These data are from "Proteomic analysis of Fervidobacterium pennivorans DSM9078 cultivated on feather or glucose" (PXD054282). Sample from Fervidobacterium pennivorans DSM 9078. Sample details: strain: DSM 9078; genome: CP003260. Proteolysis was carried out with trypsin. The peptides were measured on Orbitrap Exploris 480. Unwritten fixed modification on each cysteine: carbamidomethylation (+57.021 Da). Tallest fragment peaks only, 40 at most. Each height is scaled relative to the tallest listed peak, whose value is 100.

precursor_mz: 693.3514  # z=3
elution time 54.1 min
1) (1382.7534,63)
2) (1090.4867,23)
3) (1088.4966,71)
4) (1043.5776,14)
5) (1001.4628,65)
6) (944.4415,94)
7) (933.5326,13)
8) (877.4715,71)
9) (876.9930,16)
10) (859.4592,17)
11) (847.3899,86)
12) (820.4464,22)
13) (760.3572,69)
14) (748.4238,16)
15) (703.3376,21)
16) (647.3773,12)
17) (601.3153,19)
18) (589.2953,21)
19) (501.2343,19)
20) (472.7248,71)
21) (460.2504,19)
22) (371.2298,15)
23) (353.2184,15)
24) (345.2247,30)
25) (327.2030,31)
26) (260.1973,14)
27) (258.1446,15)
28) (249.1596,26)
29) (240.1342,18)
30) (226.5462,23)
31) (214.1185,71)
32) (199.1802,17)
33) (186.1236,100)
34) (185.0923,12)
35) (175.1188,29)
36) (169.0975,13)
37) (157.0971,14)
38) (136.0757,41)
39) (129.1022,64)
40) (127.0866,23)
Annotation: imm. Y at 136.08; int(PS-CO) at 157.10; y1 at 175.12; int(PS) at 185.09; int(KE-H2O) at 240.13; a2 at 249.16; int(KE) at 258.14; y3 at 345.22; int(LKE-H2O) at 353.22; int(LKE) at 371.23; y4 at 460.25; y9++ at 472.72; y10++ at 501.23; y5 at 589.30; b5 at 647.38; y6 at 703.34; b6 at 748.42; y7 at 760.36; y8 at 847.39; b7-H2O at 859.46; b7 at 877.47; y9 at 944.44; y10 at 1001.46; y11 at 1088.50
Suggested sequence: YLKELTEISGPSGNEDAVR
Assignment confidence: 99%
Modifications: none; Error: -0.2 ppm; Cleavages seen: 13 of 18; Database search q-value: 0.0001; Taxon: Fervidobacterium pennivorans